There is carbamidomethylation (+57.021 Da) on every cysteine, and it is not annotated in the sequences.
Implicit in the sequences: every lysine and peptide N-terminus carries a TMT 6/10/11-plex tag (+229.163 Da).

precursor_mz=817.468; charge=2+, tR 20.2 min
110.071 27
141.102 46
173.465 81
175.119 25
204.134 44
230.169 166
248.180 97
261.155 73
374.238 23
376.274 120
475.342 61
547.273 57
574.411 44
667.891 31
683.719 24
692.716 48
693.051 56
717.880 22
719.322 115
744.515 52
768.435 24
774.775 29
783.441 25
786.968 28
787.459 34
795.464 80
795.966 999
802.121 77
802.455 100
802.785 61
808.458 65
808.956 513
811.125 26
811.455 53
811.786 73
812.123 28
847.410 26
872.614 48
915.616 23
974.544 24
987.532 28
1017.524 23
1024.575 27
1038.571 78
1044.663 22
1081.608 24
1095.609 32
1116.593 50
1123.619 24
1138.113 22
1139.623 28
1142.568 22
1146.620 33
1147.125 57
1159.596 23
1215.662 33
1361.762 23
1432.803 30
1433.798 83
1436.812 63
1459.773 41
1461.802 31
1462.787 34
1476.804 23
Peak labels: 376.274 -> y1 | 475.342 -> y2 | 1159.596 -> b9 | 1142.568 -> b9-17 | 808.458 -> parent-18(2+) | 808.956 -> parent-17(2+) | 230.169 -> whole tag
Candidate peptides:
1. GMTLEQAAQVK, 0.60
Observed mass: 1632.921 Da

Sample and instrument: Source organism: Thermochaetoides thermophila. Experimental condition: strain: CGMCC 3.17990; material: mycelium; medium: CCM medium; time: 3 days growth; temperature: 30, 50 and 55 °C mixed in one TMT set; fraction: 14. Digestion: trypsin. Instrument: Q Exactive Plus; fragmentation: HCD.